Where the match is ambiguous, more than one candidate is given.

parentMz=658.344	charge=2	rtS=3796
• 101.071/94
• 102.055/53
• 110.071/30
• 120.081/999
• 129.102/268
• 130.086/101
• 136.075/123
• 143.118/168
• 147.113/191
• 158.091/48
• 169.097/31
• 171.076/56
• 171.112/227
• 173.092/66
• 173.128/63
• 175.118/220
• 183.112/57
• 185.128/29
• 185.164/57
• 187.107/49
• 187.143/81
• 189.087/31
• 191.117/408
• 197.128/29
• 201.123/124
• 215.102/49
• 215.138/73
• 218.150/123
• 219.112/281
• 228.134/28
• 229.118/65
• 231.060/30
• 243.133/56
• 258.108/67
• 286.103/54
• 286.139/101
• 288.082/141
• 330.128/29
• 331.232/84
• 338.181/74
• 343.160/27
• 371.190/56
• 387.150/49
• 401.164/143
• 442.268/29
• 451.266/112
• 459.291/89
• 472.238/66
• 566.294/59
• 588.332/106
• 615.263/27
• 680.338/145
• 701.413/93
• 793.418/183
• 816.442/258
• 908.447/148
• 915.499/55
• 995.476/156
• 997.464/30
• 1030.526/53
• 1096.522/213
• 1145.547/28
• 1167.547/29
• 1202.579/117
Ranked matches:
1) LGDDVDLEQLAK [0.99]
Chemical formula: C56H94N14O22
Monoisotopic mass: 1314.6667 Da
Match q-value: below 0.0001
Order taken from the database: none
Fragment matches:
129.102  y1-H2O+
816.442  y7+
171.112  b2+
147.113  y1+
143.118  a2+
401.164  b4+
288.082  internal GDD
201.123  y2-NH3+
218.150  y2+
1202.579  y11+
588.332  y5+
286.139  b3+
130.086  y1-NH3+
101.071  Imm-Q
701.413  y6+
459.291  y4+
331.232  y3+
371.190  internal LEQ
915.499  y8+
102.055  Imm-E
1030.526  y9+
387.150  internal GDDV
330.128  internal DDV
442.268  y4-NH3+
1145.547  y10+
615.263  b6+

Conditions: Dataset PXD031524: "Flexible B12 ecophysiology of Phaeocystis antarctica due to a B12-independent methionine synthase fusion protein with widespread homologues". The sample was taken from Phaeocystis antarctica. Protease: trypsin. The spectra were recorded on Q Exactive.